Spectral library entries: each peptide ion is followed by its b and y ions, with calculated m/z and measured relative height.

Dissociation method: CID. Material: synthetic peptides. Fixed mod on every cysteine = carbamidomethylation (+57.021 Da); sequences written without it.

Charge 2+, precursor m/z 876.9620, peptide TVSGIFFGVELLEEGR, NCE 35
345.1768 ... 30 b4
361.1830 ... 60 y3
458.2609 ... 110 b5
472.7560 ... 30 y8++
490.2256 ... 200 y4
501.2667 ... 20 y9++
603.3097 ... 190 y5
605.3293 ... 50 b6
648.3351 ... 60 y11++
704.8772 ... 30 y12++
716.3937 ... 150 y6
733.3879 ... 30 y13++
752.3978 ... 70 b7
776.9039 ... 160 y14++
809.4192 ... 50 b8
826.4381 ... 30 y15++
845.4363 ... 380 y7
908.4876 ... 60 b9
944.5048 ... 110 y8
1001.5262 ... 680 y9
1037.5303 ... 40 b10
1148.5946 ... 590 y10
1150.6143 ... 70 b11
1263.6984 ... 50 b12
1295.6631 ... 1000 y11
1392.7410 ... 40 b13
1408.7471 ... 90 y12
1465.7686 ... 60 y13
1521.7836 ... 30 b14
1552.8005 ... 110 y14
1578.8051 ... 70 b15

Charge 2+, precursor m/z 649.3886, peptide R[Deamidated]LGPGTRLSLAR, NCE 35
246.1561 ... 20 y2
271.1765 ... 20 b2
328.1979 ... 10 b3
359.2401 ... 30 y3
446.2722 ... 50 y4
485.7932 ... 100 y9++
514.3040 ... 270 y10++
559.3562 ... 120 y5
562.3328 ... 210 b11++
570.8460 ... 1000 y11++
583.3198 ... 10 b6
739.4210 ... 40 b7
816.5050 ... 10 y7
852.5050 ... 10 b8
939.5370 ... 20 b9
970.5792 ... 10 y9
1027.6007 ... 70 y10
1052.6211 ... 60 b10
1123.6582 ... 300 b11
1140.6848 ... 20 y11

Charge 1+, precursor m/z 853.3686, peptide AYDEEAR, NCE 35
246.1561 ... 180 y2
350.1347 ... 40 b3
375.1987 ... 190 y3
479.1772 ... 20 b4
504.2412 ... 1000 y4
608.2198 ... 50 b5
619.2682 ... 100 y5
679.2570 ... 40 b6
782.3315 ... 30 y6